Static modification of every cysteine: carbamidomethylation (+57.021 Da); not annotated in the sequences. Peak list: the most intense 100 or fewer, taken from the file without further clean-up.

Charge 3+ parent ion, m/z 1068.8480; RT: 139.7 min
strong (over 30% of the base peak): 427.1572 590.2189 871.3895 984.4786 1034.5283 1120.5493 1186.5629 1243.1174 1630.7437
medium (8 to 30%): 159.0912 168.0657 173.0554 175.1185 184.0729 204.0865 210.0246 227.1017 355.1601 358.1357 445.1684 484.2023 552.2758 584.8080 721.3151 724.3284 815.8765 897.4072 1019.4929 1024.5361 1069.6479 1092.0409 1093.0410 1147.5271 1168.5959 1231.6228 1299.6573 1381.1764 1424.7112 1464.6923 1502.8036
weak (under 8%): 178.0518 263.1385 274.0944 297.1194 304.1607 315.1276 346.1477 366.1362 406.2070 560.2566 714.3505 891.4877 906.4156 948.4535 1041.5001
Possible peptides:
#1 (+43.01)-EGQSYLLMGDTANLIQSGDRFEYVLGER (0.40)
Ion assignments: 1120.5493 is y(20)++; 1034.5283 is y(18)++; 427.1572 is b(4)-H2O; 590.2189 is b(5)-H2O; 175.1185 is y(1); 173.0554 is b(1); 721.3151 is b(6); 358.1357 is b(3); 584.8080 is y(9)++; 445.1684 is b(4); 1092.0409 is y(19)++; 714.3505 is y(12)++; 304.1607 is y(2)

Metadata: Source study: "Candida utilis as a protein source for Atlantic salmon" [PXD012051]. Sample species: Salmo salar. Conditions of this sample: material: blood plasma. Enzyme: trypsin. Mass spectrometer used: Q Exactive.